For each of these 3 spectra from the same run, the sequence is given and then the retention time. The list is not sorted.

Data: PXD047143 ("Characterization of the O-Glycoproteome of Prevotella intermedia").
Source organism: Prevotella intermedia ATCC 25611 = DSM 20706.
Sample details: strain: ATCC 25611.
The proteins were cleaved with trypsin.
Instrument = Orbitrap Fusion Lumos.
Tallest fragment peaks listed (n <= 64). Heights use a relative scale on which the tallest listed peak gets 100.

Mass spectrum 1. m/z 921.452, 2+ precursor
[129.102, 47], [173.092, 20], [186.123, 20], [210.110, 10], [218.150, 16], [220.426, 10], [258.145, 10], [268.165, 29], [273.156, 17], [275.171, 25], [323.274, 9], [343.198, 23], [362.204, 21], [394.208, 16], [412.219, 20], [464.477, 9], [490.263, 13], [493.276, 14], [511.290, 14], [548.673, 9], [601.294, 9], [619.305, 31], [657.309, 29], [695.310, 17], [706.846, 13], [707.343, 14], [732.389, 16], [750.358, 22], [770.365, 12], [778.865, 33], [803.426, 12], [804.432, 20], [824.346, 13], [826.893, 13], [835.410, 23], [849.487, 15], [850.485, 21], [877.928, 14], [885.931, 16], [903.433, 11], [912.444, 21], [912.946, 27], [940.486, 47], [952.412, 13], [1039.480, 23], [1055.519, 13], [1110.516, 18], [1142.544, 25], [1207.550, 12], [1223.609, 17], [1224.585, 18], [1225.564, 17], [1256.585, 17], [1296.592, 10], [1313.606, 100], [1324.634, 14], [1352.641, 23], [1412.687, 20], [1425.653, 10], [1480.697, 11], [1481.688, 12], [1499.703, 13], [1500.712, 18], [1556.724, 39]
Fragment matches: y13 (1313.606), y9 (940.486), y16 (1556.724), y16++ (778.865), y6 (619.305), y13++ (657.309), b3-H2O (268.165), p-NH3++ (912.946), y3 (275.171), y11 (1142.544), b11 (1039.480), y17++ (835.410), b4 (343.198), b14 (1352.641), y15++ (750.358), y4 (362.204), p-H2O++ (912.444), b5-H2O (412.219), int. GK (186.123), y14 (1412.687), b2 (173.092), b12 (1110.516), y15 iso1 (1500.712), int. SGK (273.156), y12 (1256.585), b13 (1223.609), y2 (218.150), y18++ (885.931), y7 (732.389), y14++ iso1 (707.343), b6-H2O (511.290), y10 (1055.519), y14++ (706.846), y15 (1499.703), y5 (490.263), y17-NH3++ (826.893), b9-NH3 (770.365), y15-H2O (1481.688), y8 (803.426), b15 (1480.697), y13-NH3 (1296.592), y3-NH3 (258.145), y6-H2O (601.294)
Candidate sequences:
* ATIGSVGNSDHALEQSGKA	very strong, 99%
Retention time: 26.3 min

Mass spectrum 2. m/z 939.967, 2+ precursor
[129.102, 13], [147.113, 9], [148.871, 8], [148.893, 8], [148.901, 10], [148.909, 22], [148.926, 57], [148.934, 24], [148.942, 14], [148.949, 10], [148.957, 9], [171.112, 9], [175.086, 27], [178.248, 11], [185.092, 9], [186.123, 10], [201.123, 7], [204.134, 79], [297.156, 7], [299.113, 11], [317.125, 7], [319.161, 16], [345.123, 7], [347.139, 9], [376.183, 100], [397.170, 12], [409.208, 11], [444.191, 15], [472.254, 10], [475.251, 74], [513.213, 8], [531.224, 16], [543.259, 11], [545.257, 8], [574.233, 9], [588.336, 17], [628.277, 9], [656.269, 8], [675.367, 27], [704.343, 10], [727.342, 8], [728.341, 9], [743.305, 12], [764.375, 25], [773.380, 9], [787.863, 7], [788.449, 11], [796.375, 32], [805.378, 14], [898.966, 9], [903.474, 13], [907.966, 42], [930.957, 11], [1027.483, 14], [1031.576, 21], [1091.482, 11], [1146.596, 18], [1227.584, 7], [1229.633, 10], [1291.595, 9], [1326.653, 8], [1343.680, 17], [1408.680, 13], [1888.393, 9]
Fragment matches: y4 (376.183), y2 (204.134), y5 (475.251), p-CH4SO++ (907.966), y14-H2O++ (796.375), y7 (675.367), y10 (1031.576), y11 (1146.596), y6 (588.336), y13-CH4SO (1343.680), y3 (319.161), y14++ (805.378), b9-CH4SO (1027.483), a2 (129.102), y9 (903.474), p-H2O++ (930.957), b9 (1091.482), y8 (788.449), y2-H2O (186.123), b4 (472.254), y12-CH4SO (1229.633), y13++ (704.343), b11 (1291.595), y14-CH4SO++ (773.380), int. GI (171.112), y1 (147.113), int. W[+15.9949]N (317.125), int. IS (201.123)
Candidate sequences:
* VGIW[+15.9949]NM[+15.9949]DKDISIVGDGK	strong, 90%
Retention time: 34.2 min

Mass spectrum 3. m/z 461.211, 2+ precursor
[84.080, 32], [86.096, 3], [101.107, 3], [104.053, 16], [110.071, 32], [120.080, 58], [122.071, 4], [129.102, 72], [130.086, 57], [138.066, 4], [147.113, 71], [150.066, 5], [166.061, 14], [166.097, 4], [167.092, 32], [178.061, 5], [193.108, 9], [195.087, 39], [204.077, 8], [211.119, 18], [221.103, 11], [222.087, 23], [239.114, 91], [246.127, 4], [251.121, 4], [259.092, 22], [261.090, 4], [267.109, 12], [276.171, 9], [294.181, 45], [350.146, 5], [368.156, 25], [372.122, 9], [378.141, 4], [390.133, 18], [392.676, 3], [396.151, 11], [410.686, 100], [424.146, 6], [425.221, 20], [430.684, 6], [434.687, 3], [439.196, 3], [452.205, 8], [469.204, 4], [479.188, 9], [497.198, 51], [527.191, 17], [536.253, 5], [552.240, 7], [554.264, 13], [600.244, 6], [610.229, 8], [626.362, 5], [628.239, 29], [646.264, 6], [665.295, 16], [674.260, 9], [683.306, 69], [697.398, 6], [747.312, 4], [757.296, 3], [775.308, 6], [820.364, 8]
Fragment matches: y6++ (410.686), b2 (239.114), y1-H2O (129.102), y1 (147.113), y5 (683.306), imm(F) (120.080), y1-NH3 (130.086), b4 (497.198), y2 (294.181), imm(H) (110.071), imm(K-NH3) (84.080), b5 (628.239), b3 (368.156), int. EE (259.092), y3 (425.221), a2 (211.119), int. EEM (390.133), int. HEEM (527.191), y5-H2O (665.295), imm(M) (104.053), y4 (554.264), int. HE (267.109), int. HEE (396.151), b2-H2O (221.103), int. EEM-H2O (372.122), y2-H2O (276.171), b4-H2O (479.188), y6 (820.364), b5-H2O (610.229), p-H2O++ (452.205), a5 (600.244), b6 (775.308), b3-H2O (350.146), y4-H2O (536.253), a6 (747.312), a4 (469.204), int. HEE-H2O (378.141), int. EM (261.090), imm(K) (101.107), b6-H2O (757.296)
Candidate sequences:
* THEEMFK	very strong, 99%
Retention time: 21.5 min